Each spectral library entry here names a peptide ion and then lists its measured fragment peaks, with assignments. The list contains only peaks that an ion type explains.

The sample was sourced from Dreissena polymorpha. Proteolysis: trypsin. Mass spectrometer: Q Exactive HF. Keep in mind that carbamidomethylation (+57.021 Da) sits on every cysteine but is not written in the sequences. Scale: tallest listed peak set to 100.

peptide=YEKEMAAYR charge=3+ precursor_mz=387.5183
<136.076, 100.00> <imm. Y>
<409.219, 34.84> <y3>
<480.256, 29.54> <y4>
<175.119, 23.95> <y1>
<84.081, 20.15> <imm. K-NH3>
<338.182, 16.70> <y2>
<740.340, 16.25> <y6>
<611.296, 14.50> <y5>
<240.134, 12.07> <EK-H2O internal>
<321.155, 10.10> <y2-NH3>
<265.118, 9.75> <a2>
<104.053, 7.70> <imm. M>
<550.250, 6.09> <b4>
<158.093, 5.77> <y1-NH3>
<207.113, 5.69> <AY-CO internal>
<293.112, 3.86> <b2>
<722.328, 3.57> <y6-H2O>
<115.087, 3.49> <AA-CO internal>
<102.055, 3.35> <imm. E>
<258.144, 3.17> <EK internal>
<532.243, 3.16> <b4-H2O>
<392.191, 3.05> <y3-NH3>
<235.106, 2.73> <AY internal>
<84.045, 1.75> <imm. E-H2O>
<490.236, 1.63> <y8-H2O^2>
<143.082, 1.37> <AA internal>
<112.087, 1.18> <imm. R-NH3>
Probability correct: 99%

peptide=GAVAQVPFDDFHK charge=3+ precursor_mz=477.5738
<200.103, 100.00> <AQ internal>
<905.415, 83.54> <y7>
<101.071, 55.13> <a2>
<299.171, 40.14> <b4>
<200.138, 30.22> <a3>
<228.134, 28.05> <b3>
<284.171, 27.17> <y2>
<110.071, 24.84> <imm. H>
<129.066, 23.19> <b2>
<453.211, 20.98> <y7^2>
<759.313, 20.63> <PFDDFH internal>
<143.117, 17.60> <AV-CO internal>
<171.113, 16.88> <AV internal>
<475.180, 16.27> <PFDD internal>
<808.363, 16.24> <y6>
<661.288, 15.88> <y5>
<217.133, 15.67> <PF-CO internal>
<266.162, 15.08> <y2-H2O>
<120.081, 14.05> <imm. F>
<546.272, 13.42> <y4>
<285.135, 13.09> <FH internal>
<431.240, 13.02> <y3>
<129.103, 12.52> <y1-H2O>
<147.113, 10.55> <y1>
<887.401, 9.36> <y7-H2O>
<360.154, 9.28> <PFD internal>
<1004.487, 8.56> <y8>
<622.252, 7.20> <PFDDF internal>
<210.125, 4.84> <b3-H2O>
<130.086, 4.02> <y1-NH3>
<444.204, 3.54> <y7-H2O^2>
<271.176, 3.10> <a4>
<398.238, 2.83> <VAQV internal>
<643.278, 2.76> <y5-H2O>
<245.128, 2.63> <PF internal>
<790.345, 2.46> <y6-H2O>
<400.159, 2.26> <DFH internal>
<515.189, 2.12> <DDFH internal>
<172.109, 1.91> <AQ-CO internal>
Probability correct: 99%

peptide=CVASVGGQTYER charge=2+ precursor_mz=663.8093
<232.111, 100.00> <a2>
<1067.510, 56.45> <y10>
<810.372, 53.08> <y7>
<260.106, 39.40> <b2>
<996.471, 30.15> <y9>
<175.119, 21.94> <y1>
<331.142, 19.37> <b3>
<909.442, 18.35> <y8>
<400.163, 11.29> <b4-H2O>
<133.043, 10.89> <a1>
<753.348, 8.42> <y6>
<418.175, 3.80> <b4>
<568.273, 2.22> <y4>
<467.224, 2.13> <y3>
<1049.499, 2.13> <y10-H2O>
<136.075, 2.02> <imm. Y>
<240.134, 1.98> <VAS-H2O internal>
<159.076, 1.82> <AS internal>
<258.143, 1.45> <VAS internal>
<112.087, 1.33> <imm. R-NH3>
Probability correct: 99%

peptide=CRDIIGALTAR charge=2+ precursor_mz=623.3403
<175.119, 100.00> <y1>
<588.346, 80.00> <y6>
<701.429, 71.55> <y7>
<929.540, 65.94> <y9>
<786.393, 51.18> <b7>
<415.137, 47.25> <b3-NH3>
<814.514, 44.84> <y8>
<300.111, 38.61> <b2-NH3>
<899.475, 36.60> <b8>
<86.097, 34.57> <imm. L/I>
<432.166, 32.14> <b3>
<1043.565, 29.22> <a10>
<133.043, 26.72> <a1>
<528.221, 24.52> <b4-NH3>
<871.481, 22.31> <a8>
<229.130, 21.99> <y2-NH3>
<1071.568, 21.98> <b10>
<658.329, 19.51> <b5>
<158.092, 19.36> <y1-NH3>
<1000.532, 18.92> <b9>
<330.178, 18.29> <y3-NH3>
<317.139, 17.30> <b2>
<112.087, 14.59> <imm. R-NH3>
<614.332, 7.95> <parent-H2O^2>
<715.357, 7.77> <b6>
<173.092, 7.07> <TA internal>
<545.246, 6.64> <b4>
<347.204, 6.48> <y3>
<246.156, 6.35> <y2>
<758.396, 6.15> <a7>
<393.698, 5.90> <b7^2>
<500.764, 5.79> <b9^2>
<972.534, 5.16> <a9>
<531.326, 4.72> <y5>
<157.109, 4.40> <y1-H2O>
<145.096, 4.30> <TA-CO internal>
Probability correct: 99%

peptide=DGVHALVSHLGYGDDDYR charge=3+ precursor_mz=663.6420
<338.182, 100.00> <y2>
<960.369, 69.43> <y8>
<175.119, 25.46> <y1>
<480.220, 24.55> <b5>
<1073.449, 20.95> <y9>
<779.403, 18.48> <b8>
<761.396, 17.20> <b8-H2O>
<740.280, 15.08> <y6>
<409.181, 14.59> <b4>
<593.301, 12.63> <b6>
<185.128, 12.55> <AL internal>
<692.370, 11.99> <b7>
<568.238, 10.56> <y4>
<209.105, 10.35> <HA internal>
<157.134, 10.00> <AL-CO internal>
<453.210, 9.52> <y3>
<158.093, 7.29> <y1-NH3>
<449.728, 7.21> <b9-H2O^2>
<1297.531, 6.94> <y11>
<321.156, 6.63> <y2-NH3>
<458.735, 6.43> <b9^2>
<898.457, 5.93> <b9-H2O>
<225.098, 5.87> <SH internal>
<197.103, 5.41> <SH-CO internal>
<421.255, 3.54> <VHAL internal>
<381.187, 3.38> <a4>
<181.108, 3.38> <HA-CO internal>
<171.113, 3.20> <LG internal>
Probability correct: 99%

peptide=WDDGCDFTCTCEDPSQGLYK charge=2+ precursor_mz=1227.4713
<792.426, 100.00> <y7>
<480.282, 21.48> <y4>
<1558.664, 19.54> <y13>
<1457.599, 18.23> <y12>
<310.175, 17.49> <y2>
<1297.571, 16.76> <y11>
<907.447, 13.67> <y8>
<1196.525, 13.53> <y10>
<1705.708, 9.68> <y14>
<483.255, 8.89> <PSQGL internal>
<448.113, 8.28> <DDGC internal>
<333.087, 8.00> <DGC internal>
<608.339, 4.97> <y5>
<1036.507, 4.86> <y9>
<774.416, 4.14> <y7-H2O>
<695.380, 3.81> <y6>
<591.319, 3.80> <y5-NH3>
<1820.760, 3.25> <y15>
<646.315, 3.18> <PSQGLY internal>
<749.218, 3.15> <b6>
<276.063, 3.12> <CD internal>
<896.279, 3.02> <b7>
<405.109, 2.94> <CED internal>
<370.174, 2.93> <PSQG internal>
<731.217, 2.81> <b6-H2O>
<417.140, 2.73> <b3>
<249.123, 2.39> <FT internal>
<299.173, 2.35> <QGL internal>
<292.165, 2.33> <y2-H2O>
Probability correct: 99%